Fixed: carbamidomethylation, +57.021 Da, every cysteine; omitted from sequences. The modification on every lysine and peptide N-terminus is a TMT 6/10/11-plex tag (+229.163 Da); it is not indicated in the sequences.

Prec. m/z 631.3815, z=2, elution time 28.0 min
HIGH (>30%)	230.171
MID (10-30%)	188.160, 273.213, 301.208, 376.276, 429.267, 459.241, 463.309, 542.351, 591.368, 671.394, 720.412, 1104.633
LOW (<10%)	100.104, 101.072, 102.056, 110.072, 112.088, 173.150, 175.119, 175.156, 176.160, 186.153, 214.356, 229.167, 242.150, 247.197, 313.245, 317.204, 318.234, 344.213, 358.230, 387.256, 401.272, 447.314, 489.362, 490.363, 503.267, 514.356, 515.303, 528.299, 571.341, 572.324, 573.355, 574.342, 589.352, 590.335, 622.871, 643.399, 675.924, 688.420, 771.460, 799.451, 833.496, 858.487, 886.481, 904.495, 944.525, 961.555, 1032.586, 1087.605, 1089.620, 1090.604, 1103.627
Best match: AQLEQSK
Match confidence: 0.99
Mods: only the fixed ones | Share of listed intensity explained: 68% | Bond coverage: 6 of 6 | Source protein: Spectrin beta chain, erythrocytic (Sptb, P15508) | Residues: 623-629 | Taxon: Mus musculus | Stretches of unproven order: none
Fragment matches: 101.072 [Imm-Q], 102.056 [Imm-E], 230.171 [cleaved tag], 242.150 [int QL], 273.213 [a1+], 301.208 [b1+], 376.276 [y1+], 401.272 [a2+], 429.267 [b2+], 463.309 [y2+], 514.356 [a3+], 542.351 [b3+], 573.355 [y3-H2O+], 574.342 [y3-NH3+], 591.368 [y3+], 622.871 [prec-NH3++], 643.399 [a4+], 671.394 [b4+], 720.412 [y4+], 771.460 [a5+], 799.451 [b5+], 833.496 [y5+], 858.487 [a6+], 886.481 [b6+], 944.525 [y6-NH3+], 961.555 [y6+]

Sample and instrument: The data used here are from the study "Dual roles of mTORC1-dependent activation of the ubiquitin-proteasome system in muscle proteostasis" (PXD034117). The sample material stems from Mus musculus. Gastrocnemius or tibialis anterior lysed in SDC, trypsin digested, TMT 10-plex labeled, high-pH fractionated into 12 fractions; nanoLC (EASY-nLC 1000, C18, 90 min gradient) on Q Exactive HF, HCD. Sample conditions: material: skeletal muscle. Digestion was done with trypsin. The spectra were recorded on Q Exactive HF.